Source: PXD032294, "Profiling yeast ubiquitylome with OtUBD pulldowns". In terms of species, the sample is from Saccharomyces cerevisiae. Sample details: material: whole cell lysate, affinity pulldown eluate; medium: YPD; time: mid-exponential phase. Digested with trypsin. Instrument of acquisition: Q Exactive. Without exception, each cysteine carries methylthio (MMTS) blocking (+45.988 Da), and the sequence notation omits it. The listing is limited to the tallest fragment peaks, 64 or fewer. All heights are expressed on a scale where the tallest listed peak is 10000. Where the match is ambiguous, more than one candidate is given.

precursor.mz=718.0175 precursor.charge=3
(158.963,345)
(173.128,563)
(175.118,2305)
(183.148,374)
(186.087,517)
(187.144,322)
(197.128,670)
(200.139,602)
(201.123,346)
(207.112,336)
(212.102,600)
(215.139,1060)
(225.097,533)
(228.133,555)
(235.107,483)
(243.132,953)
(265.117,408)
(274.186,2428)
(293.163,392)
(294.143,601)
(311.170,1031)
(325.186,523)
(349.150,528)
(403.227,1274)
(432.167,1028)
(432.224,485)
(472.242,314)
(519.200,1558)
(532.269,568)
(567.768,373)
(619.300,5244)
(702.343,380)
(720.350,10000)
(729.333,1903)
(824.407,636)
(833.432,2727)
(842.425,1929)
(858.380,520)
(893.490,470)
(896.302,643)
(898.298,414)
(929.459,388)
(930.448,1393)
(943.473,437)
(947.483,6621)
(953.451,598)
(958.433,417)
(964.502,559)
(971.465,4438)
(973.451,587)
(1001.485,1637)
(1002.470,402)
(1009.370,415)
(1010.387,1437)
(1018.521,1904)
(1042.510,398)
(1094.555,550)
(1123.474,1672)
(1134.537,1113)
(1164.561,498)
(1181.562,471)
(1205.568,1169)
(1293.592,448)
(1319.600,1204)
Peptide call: YMHSPLLEYANLTSEEVR
P(correct): 0.99
Chemical formula: C95H146N24O31S
Calculated monoisotopic mass: 2151.0307 Da
Error: +0.0 ppm
Explained intensity: 81%
Backbone bonds with an ion: 15 of 17
Protein: Transcription elongation factor SPT6 (SPT6, P23615)
Taxon: Saccharomyces cerevisiae
Peak identities: 175.118 y1 | 186.087 internal-AN | 187.144 internal-LT-CO | 197.128 internal-LT-H2O | 200.139 internal-NL-CO | 207.112 internal-YA-CO | 215.139 internal-LT | 225.097 internal-HS | 228.133 internal-NL | 235.107 internal-YA | 243.132 internal-LE | 274.186 y2 | 349.150 internal-YAN | 403.227 y3 | 432.167 b3 | 519.200 b4 | 532.269 y4 | 567.768 b9(2+) | 619.300 y5 | 702.343 y6-H2O | 720.350 y6 | 729.333 b6 | 824.407 b7-H2O | 833.432 y7 | 842.425 b7 | 929.459 y16(2+) | 930.448 y8-NH3 | 943.473 a8 | 947.483 y8 | 953.451 b8-H2O | 971.465 b8 | 1001.485 y9-NH3 | 1018.521 y9 | 1134.537 b9 | 1164.561 y10-NH3 | 1181.562 y10 | 1205.568 b10 | 1293.592 y11-NH3 | 1319.600 b11